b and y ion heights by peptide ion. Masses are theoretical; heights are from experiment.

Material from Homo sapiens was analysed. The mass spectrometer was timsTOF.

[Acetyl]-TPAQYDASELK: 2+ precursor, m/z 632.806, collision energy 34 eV
[260.197,51] [y2]
[476.271,34] [y4]
[547.309,34] [y5]
[662.336,47] [y6]
[789.341,57] [b7]
[825.399,54] [y7]
[953.457,100] [y8]
[1024.495,44] [y9]
[1121.547,27] [y10]

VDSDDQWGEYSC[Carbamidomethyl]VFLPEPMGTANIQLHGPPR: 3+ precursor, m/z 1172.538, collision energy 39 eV
[417.162,20] [b4]
[426.246,14] [y4]
[532.189,24] [b5]
[563.305,66] [y5]
[630.844,55] [y12^2+]
[660.247,40] [b6]
[676.389,29] [y6]
[744.891,64] [y14^2+]
[846.326,19] [b7]
[857.938,100] [y16^2+]
[914.480,23] [y17^2+]
[917.532,44] [y8]
[988.015,30] [y18^2+]
[1161.080,69] [y21^2+]
[1195.454,21] [b10]
[1242.612,41] [y22^2+]
[1260.681,31] [y12]
[1282.486,13] [b11]
[1307.133,40] [y23^2+]
[1335.644,35] [y24^2+]
[1391.721,27] [y13]
[1428.683,16] [y25^2+]
[1442.516,18] [b12]
[1541.585,23] [b13]
[1622.721,11] [b29^2+]

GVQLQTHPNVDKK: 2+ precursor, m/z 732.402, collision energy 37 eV
[275.208,55] [y2]
[285.156,65] [b3]
[390.235,80] [y3]
[398.240,67] [b4]
[526.298,41] [b5]
[603.346,37] [y5]
[627.346,57] [b6]
[700.399,91] [y6]
[764.405,28] [b7]
[837.458,61] [y7]
[861.458,24] [b8]
[938.505,100] [y8]
[1066.564,73] [y9]
[1074.569,28] [b10]
[1179.648,54] [y10]
[1189.596,37] [b11]
[1307.707,23] [y11]
[1317.691,67] [b12]